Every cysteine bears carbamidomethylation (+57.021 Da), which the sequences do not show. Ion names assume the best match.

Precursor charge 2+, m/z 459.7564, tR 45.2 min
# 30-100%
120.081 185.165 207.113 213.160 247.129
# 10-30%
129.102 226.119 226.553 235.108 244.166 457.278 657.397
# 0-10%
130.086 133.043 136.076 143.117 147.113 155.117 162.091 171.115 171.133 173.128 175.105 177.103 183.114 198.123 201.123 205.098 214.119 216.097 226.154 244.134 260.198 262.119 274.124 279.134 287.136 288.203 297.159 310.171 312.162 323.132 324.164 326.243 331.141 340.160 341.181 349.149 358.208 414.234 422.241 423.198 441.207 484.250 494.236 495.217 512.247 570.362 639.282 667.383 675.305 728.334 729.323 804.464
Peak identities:
147.113 y1
244.166 y2
358.208 y3
457.278 y4
570.362 y5
657.397 y6
804.464 y7
262.119 b3
349.149 b4
129.102 y1-H2O
130.086 y1-NH3
226.154 y2-H2O
341.181 y3-NH3
422.241 y8-H2O++
331.141 b4-H2O
414.234 int. SIVN
120.081 imm. F
Possible sequences:
1. GGFSIVNPK 0.99
Modified residues: none; Molecular formula: C42H67N11O12; Calculated monoisotopic mass: 917.4971 Da; Precursor error: +1.3 ppm; Explained intensity: 43%; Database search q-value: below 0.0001; Taxon: Fervidobacterium pennivorans; Precursor neutral mass: 917.498 Da; Stretches of unproven order: none

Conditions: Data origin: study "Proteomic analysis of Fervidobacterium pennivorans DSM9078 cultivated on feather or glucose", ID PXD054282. In terms of species, the sample is from Fervidobacterium pennivorans DSM 9078. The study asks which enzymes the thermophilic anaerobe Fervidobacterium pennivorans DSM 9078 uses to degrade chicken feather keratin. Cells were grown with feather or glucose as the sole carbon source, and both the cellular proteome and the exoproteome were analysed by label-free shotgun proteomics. Recorded for this sample: strain: DSM 9078; genome: CP003260. Enzyme: trypsin. Mass spectrometer: Orbitrap Exploris 480.